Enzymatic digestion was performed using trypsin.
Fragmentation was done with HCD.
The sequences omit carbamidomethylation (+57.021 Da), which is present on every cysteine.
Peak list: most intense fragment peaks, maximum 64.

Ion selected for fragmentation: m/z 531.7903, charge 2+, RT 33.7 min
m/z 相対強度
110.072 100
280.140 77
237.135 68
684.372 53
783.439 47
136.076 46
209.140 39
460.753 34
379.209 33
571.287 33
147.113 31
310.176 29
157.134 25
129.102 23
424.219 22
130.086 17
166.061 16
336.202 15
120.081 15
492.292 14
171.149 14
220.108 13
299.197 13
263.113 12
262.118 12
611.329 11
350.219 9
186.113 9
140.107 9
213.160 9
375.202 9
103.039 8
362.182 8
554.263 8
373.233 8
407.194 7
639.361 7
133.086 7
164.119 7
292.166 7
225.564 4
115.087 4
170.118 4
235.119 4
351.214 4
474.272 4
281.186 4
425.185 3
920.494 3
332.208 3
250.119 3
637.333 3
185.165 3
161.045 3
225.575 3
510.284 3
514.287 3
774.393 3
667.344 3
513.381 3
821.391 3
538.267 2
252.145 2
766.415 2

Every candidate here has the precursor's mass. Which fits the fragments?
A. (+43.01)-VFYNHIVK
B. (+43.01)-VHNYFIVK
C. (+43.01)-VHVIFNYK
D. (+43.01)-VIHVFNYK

(+43.01)-VHVIFNYK (C). Matched b and y ions per candidate: 3 for A, 5 for B, 12 for C and 8 for D.

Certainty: 90%
Peak labels: Imm-H (110.072); a1 (115.087); Imm-F (120.081); y1-H2O (129.102); y1-NH3 (130.086); Imm-Y (136.076); y1 (147.113); internal VI-CO (185.165); internal HV-CO (209.140); internal VI (213.160); internal HV (237.135); a2 (252.145); internal FN (262.118); b2 (280.140); y2-H2O (292.166); y2 (310.176); internal HVI (350.219); a3 (351.214); internal IFN (375.202); b3 (379.209); y3-NH3 (407.194); y3 (424.219); internal FNY (425.185); y7++ (460.753); internal VIFN (474.272); b4 (492.292); internal IFNY (538.267); y4-NH3 (554.263); y4 (571.287); b5 (639.361); y5-NH3 (667.344); y5 (684.372); y6-NH3 (766.415); y6 (783.439); y7 (920.494)